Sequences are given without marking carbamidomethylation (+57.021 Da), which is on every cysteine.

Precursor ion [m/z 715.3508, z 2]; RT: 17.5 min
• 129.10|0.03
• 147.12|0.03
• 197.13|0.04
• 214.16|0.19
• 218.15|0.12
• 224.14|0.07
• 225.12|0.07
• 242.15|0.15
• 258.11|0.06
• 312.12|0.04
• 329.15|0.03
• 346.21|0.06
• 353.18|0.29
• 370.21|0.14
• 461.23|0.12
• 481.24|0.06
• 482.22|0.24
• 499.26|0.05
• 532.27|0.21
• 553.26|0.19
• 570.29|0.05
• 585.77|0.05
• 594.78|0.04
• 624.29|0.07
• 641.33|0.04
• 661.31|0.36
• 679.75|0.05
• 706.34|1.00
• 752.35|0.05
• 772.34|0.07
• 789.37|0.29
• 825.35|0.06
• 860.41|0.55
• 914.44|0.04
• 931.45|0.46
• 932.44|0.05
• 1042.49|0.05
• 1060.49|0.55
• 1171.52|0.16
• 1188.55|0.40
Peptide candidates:
1) QLQEAAQEADQAK (prob. 0.99)
PTMs: none
Molecular formula: C58H96N18O24
Precursor error: +1.8 ppm
Share of listed intensity explained: 96%
Measured neutral mass: 1428.687 Da
Residues the ladder does not order: Q1-L2
Annotated peaks:
ion	m/z
y1	147.12
a2	214.16
y2	218.15
b2-H2O	224.14
b2-NH3	225.12
b2	242.15
int. QE	258.11
int. QEA	329.15
y3	346.21
b3-NH3	353.18
b3	370.21
y4	461.23
b4-H2O	481.24
b4-NH3	482.22
b4	499.26
y5	532.27
b5-NH3	553.26
b5	570.29
y11-H2O++	585.77
y11++	594.78
b6-NH3	624.29
b6	641.33
y6	661.31
precursor-H2O++	706.34
b7-NH3	752.35
y7-NH3	772.34
y7	789.37
y8	860.41
y9-NH3	914.44
y9	931.45
y10-H2O	1042.49
y10	1060.49
y11-NH3	1171.52
y11	1188.55

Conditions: This one is from Actinidia chinensis. The sample: material: extracellular vesicles from pollen; treatment: germinated pollen; medium: germination medium (10% sucrose, boric acid, calcium nitrate). Protease used: trypsin. Note that the instrument was TripleTOF 6600.